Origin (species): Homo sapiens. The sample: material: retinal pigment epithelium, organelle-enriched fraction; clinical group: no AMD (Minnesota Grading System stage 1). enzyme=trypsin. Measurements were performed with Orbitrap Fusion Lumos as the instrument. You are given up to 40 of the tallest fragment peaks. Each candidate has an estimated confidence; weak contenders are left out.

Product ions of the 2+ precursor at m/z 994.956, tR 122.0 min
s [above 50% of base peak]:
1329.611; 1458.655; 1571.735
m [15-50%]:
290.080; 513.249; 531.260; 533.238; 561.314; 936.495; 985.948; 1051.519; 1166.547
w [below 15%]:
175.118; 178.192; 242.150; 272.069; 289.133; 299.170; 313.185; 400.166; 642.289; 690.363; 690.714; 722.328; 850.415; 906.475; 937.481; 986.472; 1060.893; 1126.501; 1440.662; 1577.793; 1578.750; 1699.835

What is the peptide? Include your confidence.
EC(cam)KIEYDDFVEC(cam)LLR
Confidence in the match: 99%

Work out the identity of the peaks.
175.118 (y1); 272.069 (b2-H2O); 289.133 (internal C(cam)K); 290.080 (b2); 400.166 (b3-H2O); 513.249 (b4-H2O); 531.260 (b4); 561.314 (y4); 642.289 (b5-H2O); 690.363 (y5); 850.415 (y13 2+); 936.495 (y7); 985.948 (precursor-H2O 2+); 1051.519 (y8); 1166.547 (y9); 1329.611 (y10); 1458.655 (y11); 1571.735 (y12); 1699.835 (y13)

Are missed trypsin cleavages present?
Yes; the enzyme missed 1, after K3.